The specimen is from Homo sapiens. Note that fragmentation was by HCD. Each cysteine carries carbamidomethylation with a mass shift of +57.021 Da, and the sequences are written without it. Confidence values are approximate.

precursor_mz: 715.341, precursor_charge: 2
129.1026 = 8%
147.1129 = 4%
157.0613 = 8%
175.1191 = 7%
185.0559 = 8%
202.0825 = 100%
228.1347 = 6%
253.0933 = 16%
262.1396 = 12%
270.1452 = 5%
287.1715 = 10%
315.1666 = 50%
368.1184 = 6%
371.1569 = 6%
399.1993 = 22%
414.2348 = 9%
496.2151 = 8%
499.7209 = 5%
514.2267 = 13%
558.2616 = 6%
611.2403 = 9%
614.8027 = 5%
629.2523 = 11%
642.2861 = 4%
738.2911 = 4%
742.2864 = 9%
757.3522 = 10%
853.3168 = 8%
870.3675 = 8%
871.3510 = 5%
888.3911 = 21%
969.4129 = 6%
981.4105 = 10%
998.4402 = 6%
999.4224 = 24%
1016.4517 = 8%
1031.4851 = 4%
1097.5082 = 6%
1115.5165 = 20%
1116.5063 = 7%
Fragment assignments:
y1: 147.1129
y2: 262.1396
y3: 399.1993
y4: 514.2267
y5: 629.2523
y6: 757.3522
y7: 888.3911
y8: 1016.4517
y9: 1115.5165
y9 2+: 558.2616
y10 2+: 614.8027
b2: 202.0825
b3: 315.1666
b4: 414.2348
b9: 1031.4851
b11 2+: 642.2861
y1-H2O: 129.1026
y4-H2O: 496.2151
y5-H2O: 611.2403
y8-H2O: 998.4402
y8-NH3: 999.4224
y8-H2O 2+: 499.7209
y9-H2O: 1097.5082
b2-NH3: 185.0559
a3: 287.1715
int. NI: 228.1347
int. DH: 253.0933
int. DDH: 368.1184
Peptide: SNIVQMKDDHDK (near certain, 99%)
Mods: none; Formula: C58H96N18O22S; Calculated monoisotopic mass: 1428.6667 Da; Backbone bonds with an ion: 10 of 11; Protein: Proteasome subunit beta type-2 (PSMB2, P49721); Protein's organism: Homo sapiens; Residues the ladder does not order: S1-N2